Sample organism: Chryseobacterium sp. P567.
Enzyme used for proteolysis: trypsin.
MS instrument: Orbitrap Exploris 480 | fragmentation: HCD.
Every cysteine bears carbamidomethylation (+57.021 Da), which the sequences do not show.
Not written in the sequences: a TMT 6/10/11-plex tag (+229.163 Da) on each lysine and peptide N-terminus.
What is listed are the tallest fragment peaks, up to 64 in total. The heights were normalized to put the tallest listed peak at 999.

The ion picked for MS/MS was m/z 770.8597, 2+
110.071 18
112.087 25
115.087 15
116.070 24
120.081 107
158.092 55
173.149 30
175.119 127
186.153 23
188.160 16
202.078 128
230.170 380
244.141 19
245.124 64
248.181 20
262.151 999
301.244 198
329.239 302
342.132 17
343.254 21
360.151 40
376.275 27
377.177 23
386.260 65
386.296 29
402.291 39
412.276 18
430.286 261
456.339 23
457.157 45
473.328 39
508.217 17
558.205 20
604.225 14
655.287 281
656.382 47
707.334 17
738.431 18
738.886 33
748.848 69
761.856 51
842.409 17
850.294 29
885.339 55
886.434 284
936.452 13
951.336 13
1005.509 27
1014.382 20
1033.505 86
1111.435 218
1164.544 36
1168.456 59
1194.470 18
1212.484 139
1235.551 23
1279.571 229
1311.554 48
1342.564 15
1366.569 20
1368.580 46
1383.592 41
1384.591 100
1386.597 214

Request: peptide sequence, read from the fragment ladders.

The neutral mass calculated from the precursor m/z 770.8597 and charge 2+ is 1539.705 Da.

y series, C-terminal residue first, counted from water plus a proton (19.018):
y1 175.119: +156.101 = R
y2 262.151: +87.032 = S
y3 377.177: +115.026 = D
y4 508.217: +131.040 = M
y5 655.287: +147.070 = F
y7 885.339: +230.052 = perhaps D + D
y8 1014.382: +129.043 = E
y9 1111.435: +97.053 = P
y10 1212.484: +101.049 = T
From the last y ion up to MH+: 328.23 = V with the terminal +229.16

b-ion ladder, read starting at the N-terminus, from a single proton (1.007):
b1 329.239: +328.232 = V with the terminal +229.16
b2 430.286: +101.047 = T
b4 656.382: +226.096 = a mass that would fit E + P
b6 886.434: +230.052 = perhaps D + D
b7 1033.505: +147.071 = F
b8 1164.544: +131.039 = M
b9 1279.571: +115.027 = D
Difference between MH+ less water and the last b ion: 243.13 = a mass that would fit R + S

What the steps support is VTPE<230.052>FMDSR; they leave the rest open.

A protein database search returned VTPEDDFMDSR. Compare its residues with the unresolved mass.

The gap of 230.052 is DD, calculated 230.054.
Its calculated mass is 1539.708 Da, and the precursor gives 1539.705.

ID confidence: almost certain
Identified fragments:
112.087 imm R-17
120.081 imm F
158.092 y1-17
175.119 y1
230.170 tag ion
244.141 y2-18
245.124 y2-17
262.151 y2
301.244 a1
329.239 b1
342.132 int. PED
360.151 y3-17
377.177 y3
402.291 a2
412.276 b2-18
430.286 b2
457.157 int. PEDD
508.217 y4
604.225 int. PEDDF
655.287 y5
656.382 b4
761.856 precursor-18^2+
885.339 y7
886.434 b6
1005.509 a7
1014.382 y8
1033.505 b7
1111.435 y9
1164.544 b8
1194.470 y10-18
1212.484 y10
1279.571 b9